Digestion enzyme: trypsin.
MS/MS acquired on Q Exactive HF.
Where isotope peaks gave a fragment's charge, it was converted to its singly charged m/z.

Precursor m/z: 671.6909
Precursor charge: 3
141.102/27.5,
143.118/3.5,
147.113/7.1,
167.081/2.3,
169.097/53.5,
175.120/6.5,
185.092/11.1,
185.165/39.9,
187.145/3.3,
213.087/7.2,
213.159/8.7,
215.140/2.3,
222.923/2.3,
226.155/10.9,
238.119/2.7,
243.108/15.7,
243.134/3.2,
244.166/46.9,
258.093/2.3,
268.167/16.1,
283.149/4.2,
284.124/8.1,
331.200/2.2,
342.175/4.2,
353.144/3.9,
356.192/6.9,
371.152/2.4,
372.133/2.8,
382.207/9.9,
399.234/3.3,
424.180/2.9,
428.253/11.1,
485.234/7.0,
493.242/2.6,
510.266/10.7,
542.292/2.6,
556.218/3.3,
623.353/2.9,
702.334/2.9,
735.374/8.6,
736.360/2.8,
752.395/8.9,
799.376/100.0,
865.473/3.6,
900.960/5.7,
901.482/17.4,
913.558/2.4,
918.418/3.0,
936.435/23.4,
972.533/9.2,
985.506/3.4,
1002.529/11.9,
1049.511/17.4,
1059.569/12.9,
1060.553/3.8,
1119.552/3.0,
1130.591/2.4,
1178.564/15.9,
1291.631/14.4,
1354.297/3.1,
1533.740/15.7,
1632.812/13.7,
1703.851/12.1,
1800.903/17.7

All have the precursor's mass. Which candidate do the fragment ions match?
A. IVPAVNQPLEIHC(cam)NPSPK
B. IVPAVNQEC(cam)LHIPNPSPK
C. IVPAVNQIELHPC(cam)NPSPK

C, i.e. IVPAVNQIELHPC(cam)NPSPK. Matched b and y ions per candidate: 13 for A, 12 for B and 17 for C.

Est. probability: 99%
Ion assignments:
y7+: 799.376
PA internal: 169.097
y2+: 244.166
a2+: 185.165
PA-CO internal: 141.102
y8+: 936.435
y16+: 1800.903
y9+: 1049.511
VPA internal: 268.167
y10+: 1178.564
NQ internal: 243.108
y13+: 1533.740
y11+: 1291.631
y14+: 1632.812
y15+: 1703.851
y4+: 428.253
PS internal: 185.092
y2-H2O+: 226.155
PAVNQ internal: 510.266
PAVN internal: 382.207
b2+: 213.159
y1+: 147.113
NQIE internal: 485.234
NQI internal: 356.192
y16++: 900.960
VNQ internal: 342.175
PC(cam)NPS internal: 556.218
IE internal: 243.134
y8-H2O+: 918.418
y6+: 702.334
PAVNQI internal: 623.353
PC(cam)N internal: 372.133
y5+: 542.292
PS-H2O internal: 167.081
IE-CO internal: 215.140
y3+: 331.200